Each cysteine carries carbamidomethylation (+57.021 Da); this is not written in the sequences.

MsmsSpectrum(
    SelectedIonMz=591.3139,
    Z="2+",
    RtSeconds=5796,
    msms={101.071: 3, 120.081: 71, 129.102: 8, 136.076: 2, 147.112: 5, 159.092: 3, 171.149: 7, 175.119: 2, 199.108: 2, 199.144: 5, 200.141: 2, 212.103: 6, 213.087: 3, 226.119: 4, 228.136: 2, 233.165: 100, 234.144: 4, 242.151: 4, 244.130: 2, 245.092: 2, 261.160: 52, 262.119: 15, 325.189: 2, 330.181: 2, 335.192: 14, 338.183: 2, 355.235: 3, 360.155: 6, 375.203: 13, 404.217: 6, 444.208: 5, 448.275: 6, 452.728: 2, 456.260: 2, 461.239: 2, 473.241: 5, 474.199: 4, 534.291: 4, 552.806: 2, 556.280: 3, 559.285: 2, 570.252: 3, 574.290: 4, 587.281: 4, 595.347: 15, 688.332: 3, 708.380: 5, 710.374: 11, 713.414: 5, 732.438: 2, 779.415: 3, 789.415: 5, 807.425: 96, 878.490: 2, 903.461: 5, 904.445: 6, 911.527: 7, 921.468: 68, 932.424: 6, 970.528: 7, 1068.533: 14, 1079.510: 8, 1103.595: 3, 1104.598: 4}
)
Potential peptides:
- LFNPDFLTSK (99%)
Elemental formula: C56H84N12O16
Theoretical neutral mass: 1180.6128 Da
Intensity explained: 82%
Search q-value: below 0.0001
Observed mass: 1180.613 Da
Residues the ladder does not order: none
Peaks accounted for:
233.165  a2
807.425  y7
120.081  imm. F
921.468  y8
261.160  b2
595.347  y5
262.119  internal FN
1068.533  y9
335.192  y3
375.203  b3
710.374  y6
129.102  y1-H2O
904.445  y8-NH3
448.275  y4
212.103  internal NP
360.155  internal PDF
404.217  y7(2+)
147.112  y1
789.415  y7-H2O
473.241  internal PDFL
903.461  y8-H2O
474.199  internal FNPD
574.290  internal PDFLT
234.144  y2
587.281  b5
570.252  b5-NH3
213.087  internal PD
452.728  y8-NH3(2+)
461.239  y8(2+)
559.285  a5
Likely co-fragmented peptide: VVIQLLPQVAPEHVAR, charge 3, m/z 590.35; its peaks: y1 175.119, b2 199.144, y6 708.380, y7 779.415, y8 878.490, y10 1103.595

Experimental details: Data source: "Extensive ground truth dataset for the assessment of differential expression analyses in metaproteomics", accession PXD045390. Digestion: trypsin. Peptides were fragmented with HCD and the spectra were recorded on Orbitrap Exploris 480.